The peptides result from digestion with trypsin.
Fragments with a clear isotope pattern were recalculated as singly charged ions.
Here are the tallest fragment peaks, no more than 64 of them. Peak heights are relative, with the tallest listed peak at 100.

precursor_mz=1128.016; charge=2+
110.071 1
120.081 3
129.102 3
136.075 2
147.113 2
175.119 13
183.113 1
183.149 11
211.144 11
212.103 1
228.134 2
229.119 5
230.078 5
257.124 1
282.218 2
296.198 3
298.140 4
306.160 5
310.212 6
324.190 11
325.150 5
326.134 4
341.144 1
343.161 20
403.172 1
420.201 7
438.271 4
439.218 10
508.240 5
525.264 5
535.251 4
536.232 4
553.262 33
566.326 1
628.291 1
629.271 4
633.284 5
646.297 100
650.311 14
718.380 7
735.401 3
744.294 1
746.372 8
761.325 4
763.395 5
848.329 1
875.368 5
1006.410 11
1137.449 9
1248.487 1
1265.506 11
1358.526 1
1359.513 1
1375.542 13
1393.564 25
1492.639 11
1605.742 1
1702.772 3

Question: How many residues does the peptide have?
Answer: 19 residues.

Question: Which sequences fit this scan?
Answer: [-17.0265]-QVLDNPLVQQMMNDPENMR, very strong

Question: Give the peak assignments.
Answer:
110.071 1 n/a
120.081 3 n/a
129.102 3 n/a
136.075 2 n/a
147.113 2 n/a
175.119 13 y1
183.113 1 a2
183.149 11 internal PL-CO
211.144 11 internal PL
212.103 1 internal NP
228.134 2 internal VQ
229.119 5 internal LD
230.078 5 internal DN
257.124 1 internal QQ
282.218 2 n/a
296.198 3 a3
298.140 4 n/a
306.160 5 y2
310.212 6 internal PLV
324.190 11 b3
325.150 5 n/a
326.134 4 n/a
341.144 1 internal PEN
343.161 20 internal LDN
403.172 1 y3-NH3
420.201 7 y3
438.271 4 internal PLVQ
439.218 10 b4
508.240 5 n/a
525.264 5 a5
535.251 4 b5-H2O
536.232 4 b5-NH3
553.262 33 b5
566.326 1 internal PLVQQ
628.291 1 y5-H2O
629.271 4 y5-NH3
633.284 5 b6-NH3
646.297 100 y5
650.311 14 b6
718.380 7 n/a
735.401 3 a7
744.294 1 y6-NH3
746.372 8 b7-NH3
761.325 4 y6
763.395 5 b7
848.329 1 n/a
875.368 5 y7
1006.410 11 y8
1137.449 9 y9
1248.487 1 y10-NH3
1265.506 11 y10
1358.526 1 n/a
1359.513 1 n/a
1375.542 13 y11-H2O
1393.564 25 y11
1492.639 11 y12
1605.742 1 n/a
1702.772 3 y14

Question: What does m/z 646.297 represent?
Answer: At m/z 646.297 the ion is y5, which denotes the last 5 residues (PENMR), charge 1+.

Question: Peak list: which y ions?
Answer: y1, y2, y3, y5, y6, y7, y8, y9, y10, y11, y12 and y14.